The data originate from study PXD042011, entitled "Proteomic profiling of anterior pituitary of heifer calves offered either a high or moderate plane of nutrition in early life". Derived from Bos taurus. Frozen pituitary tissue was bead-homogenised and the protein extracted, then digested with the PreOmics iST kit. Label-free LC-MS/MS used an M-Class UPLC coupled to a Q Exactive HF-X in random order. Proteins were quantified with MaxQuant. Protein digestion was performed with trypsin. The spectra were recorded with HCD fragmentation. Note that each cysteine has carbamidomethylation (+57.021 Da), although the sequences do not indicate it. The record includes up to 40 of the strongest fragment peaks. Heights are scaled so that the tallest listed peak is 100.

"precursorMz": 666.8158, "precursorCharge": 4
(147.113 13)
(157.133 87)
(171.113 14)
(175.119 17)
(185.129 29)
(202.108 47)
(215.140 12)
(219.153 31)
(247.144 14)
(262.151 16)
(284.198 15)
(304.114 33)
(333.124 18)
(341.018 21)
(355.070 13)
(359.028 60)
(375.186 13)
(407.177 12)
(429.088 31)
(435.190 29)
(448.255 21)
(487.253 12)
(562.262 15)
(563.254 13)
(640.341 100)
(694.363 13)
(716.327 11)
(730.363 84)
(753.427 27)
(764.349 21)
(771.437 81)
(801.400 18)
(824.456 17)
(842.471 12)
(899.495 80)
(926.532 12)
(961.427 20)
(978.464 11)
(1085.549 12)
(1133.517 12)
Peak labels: 175.119 [y1 +R] | 730.363 [y6] | 801.400 [y7 +A] | 961.427 [y8 +C] | 1133.517 [y10 +TA] | 185.129 [b2 +AL] | 157.133 [a2] | 333.124 [int TAC]
Likeliest peptide: ALGGDCGLRPFQSTATACAPASHYR
ID confidence: 0.90
Modified residues: only the fixed ones | Calculated monoisotopic mass: 2663.2333 Da | Error: +0.3 ppm | Cleavages seen: 6 of 24 | From protein: Phosphorylated adapter RNA export protein (PHAX, Q3MHI4) | Location: 34-58 | Species: Bos taurus | Observed mass: 2663.234 Da | Residues the ladder does not order: A1-L2, G3-A15, T16-A17, P20-Y24
Probable co-eluting peptide: FVCTALPPEAAR/2 at m/z 666.34, with 247.144 [b2] | 407.177 [b3] | 640.341 [y6] | 753.427 [y7] | 824.456 [y8]